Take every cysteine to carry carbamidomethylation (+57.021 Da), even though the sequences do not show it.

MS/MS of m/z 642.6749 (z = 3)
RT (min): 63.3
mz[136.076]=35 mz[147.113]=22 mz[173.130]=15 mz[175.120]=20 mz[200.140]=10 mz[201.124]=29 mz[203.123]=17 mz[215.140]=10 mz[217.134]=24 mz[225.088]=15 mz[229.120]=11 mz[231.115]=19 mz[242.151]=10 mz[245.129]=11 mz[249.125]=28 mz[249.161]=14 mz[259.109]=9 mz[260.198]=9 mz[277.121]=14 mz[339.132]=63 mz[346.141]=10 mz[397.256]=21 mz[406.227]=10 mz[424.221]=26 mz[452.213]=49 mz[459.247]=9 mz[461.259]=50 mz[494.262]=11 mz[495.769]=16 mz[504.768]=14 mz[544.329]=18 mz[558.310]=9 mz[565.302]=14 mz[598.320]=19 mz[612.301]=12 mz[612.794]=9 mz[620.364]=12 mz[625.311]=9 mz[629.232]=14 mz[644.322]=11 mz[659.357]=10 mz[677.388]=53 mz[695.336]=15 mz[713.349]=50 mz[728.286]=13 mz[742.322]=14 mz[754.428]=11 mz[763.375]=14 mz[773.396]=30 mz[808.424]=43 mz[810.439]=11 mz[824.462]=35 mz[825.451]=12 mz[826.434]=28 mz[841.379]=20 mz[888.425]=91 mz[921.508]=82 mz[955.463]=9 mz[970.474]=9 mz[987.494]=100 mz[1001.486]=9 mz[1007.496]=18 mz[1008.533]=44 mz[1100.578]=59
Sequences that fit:
1) DLKP[Oxidation]ENILVDNDFHIK, 70%
Precursor neutral mass: 1925.003 Da
Identified fragments:
mz[136.076]=35[?] mz[147.113]=22[y1] mz[173.130]=15[?] mz[175.120]=20[?] mz[200.140]=10[?] mz[201.124]=29[a2] mz[203.123]=17[?] mz[215.140]=10[?] mz[217.134]=24[?] mz[225.088]=15[?] mz[229.120]=11[b2] mz[231.115]=19[?] mz[242.151]=10[KP[Oxidation] internal] mz[245.129]=11[?] mz[249.125]=28[?] mz[249.161]=14[?] mz[259.109]=9[?] mz[260.198]=9[y2] mz[277.121]=14[?] mz[339.132]=63[?] mz[346.141]=10[?] mz[397.256]=21[y3] mz[406.227]=10[?] mz[424.221]=26[?] mz[452.213]=49[?] mz[459.247]=9[?] mz[461.259]=50[b8-H2O++] mz[494.262]=11[?] mz[495.769]=16[?] mz[504.768]=14[?] mz[544.329]=18[y4] mz[558.310]=9[?] mz[565.302]=14[?] mz[598.320]=19[?] mz[612.301]=12[?] mz[612.794]=9[?] mz[620.364]=12[?] mz[625.311]=9[?] mz[629.232]=14[?] mz[644.322]=11[?] mz[659.357]=10[y5] mz[677.388]=53[?] mz[695.336]=15[b6-H2O] mz[713.349]=50[b6] mz[728.286]=13[?] mz[742.322]=14[?] mz[754.428]=11[?] mz[763.375]=14[?] mz[773.396]=30[y6] mz[808.424]=43[b7-H2O] mz[810.439]=11[?] mz[824.462]=35[?] mz[825.451]=12[?] mz[826.434]=28[b7] mz[841.379]=20[?] mz[888.425]=91[y7] mz[921.508]=82[b8-H2O] mz[955.463]=9[?] mz[970.474]=9[y8-NH3] mz[987.494]=100[y8] mz[1001.486]=9[?] mz[1007.496]=18[?] mz[1008.533]=44[?] mz[1100.578]=59[y9]

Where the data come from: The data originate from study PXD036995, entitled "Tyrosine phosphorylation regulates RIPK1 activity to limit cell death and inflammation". The sample material stems from Homo sapiens. Sample details: strain: HEK293T; material: cells; genotype: overexpression of Flag-tagged human RIPK1; treatment: anti-Flag pull-down of Flag-RIPK1; extract: anti-Flag immunoprecipitate, in-gel tryptic digest. Peptides were generated by digestion with trypsin. These are HCD spectra acquired on Orbitrap Fusion.